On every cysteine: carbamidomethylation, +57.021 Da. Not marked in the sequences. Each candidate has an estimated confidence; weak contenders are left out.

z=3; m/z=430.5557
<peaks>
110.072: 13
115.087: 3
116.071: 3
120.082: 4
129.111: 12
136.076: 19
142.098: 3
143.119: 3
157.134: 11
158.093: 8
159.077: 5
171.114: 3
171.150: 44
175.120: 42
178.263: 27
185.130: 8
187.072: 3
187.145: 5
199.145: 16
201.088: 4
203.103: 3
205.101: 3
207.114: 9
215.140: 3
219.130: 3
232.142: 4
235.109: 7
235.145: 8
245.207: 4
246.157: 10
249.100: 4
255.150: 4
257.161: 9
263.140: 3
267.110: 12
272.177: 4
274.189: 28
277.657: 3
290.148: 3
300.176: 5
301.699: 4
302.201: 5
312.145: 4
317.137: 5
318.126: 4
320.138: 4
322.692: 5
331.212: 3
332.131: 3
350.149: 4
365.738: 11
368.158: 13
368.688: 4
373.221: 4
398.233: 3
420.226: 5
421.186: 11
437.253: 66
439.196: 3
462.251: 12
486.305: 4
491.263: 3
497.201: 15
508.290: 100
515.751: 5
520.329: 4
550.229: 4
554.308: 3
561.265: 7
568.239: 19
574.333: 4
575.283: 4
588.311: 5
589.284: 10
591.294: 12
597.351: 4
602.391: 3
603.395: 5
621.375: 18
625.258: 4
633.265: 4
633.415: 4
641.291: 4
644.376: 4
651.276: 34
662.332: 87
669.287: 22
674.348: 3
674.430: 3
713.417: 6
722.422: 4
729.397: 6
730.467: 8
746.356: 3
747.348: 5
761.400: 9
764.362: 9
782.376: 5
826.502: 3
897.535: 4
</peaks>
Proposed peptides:
#1 TEHEATLAYVR | 0.99
Formula: C56H88N16O19
Calculated mass: 1288.6412 Da
Mass error: +3.2 ppm
Cleavages seen: 8 of 10
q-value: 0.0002
Taxon: Rhizobium etli
Measured neutral mass: 1288.645 Da
Order not shown by the fragments: T1-H3
Peak annotations: 110.072: H immonium, 136.076: Y immonium, 157.134: int LA-CO, 158.093: y1-NH3+, 175.120: y1+, 185.130: int LA, 187.145: int TL-CO, 201.088: int EA, 203.103: a2+, 207.114: int AY-CO, 215.140: int TL, 219.130: y3++, 235.109: int AY, 235.145: int YV-CO, 249.100: int EH-H2O, 257.161: y2-NH3+, 263.140: int YV, 267.110: int EH, 274.189: y2+, 350.149: b3-H2O+, 368.158: b3+, 420.226: y3-NH3+, 437.253: y3+, 439.196: int HEAT, 491.263: y4-NH3+, 497.201: b4+, 508.290: y4+, 550.229: b5-H2O+, 568.239: b5+, 621.375: y5+, 641.291: a6+, 651.276: b6-H2O+, 669.287: b6+, 722.422: y6+, 764.362: b7-H2O+, 782.376: b7+

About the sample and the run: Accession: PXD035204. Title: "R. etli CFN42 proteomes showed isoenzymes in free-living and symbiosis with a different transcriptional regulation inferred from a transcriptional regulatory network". The biological source of the sample is Rhizobium etli CFN 42. The protease here was trypsin. MS/MS on LTQ, fragmentation by HCD.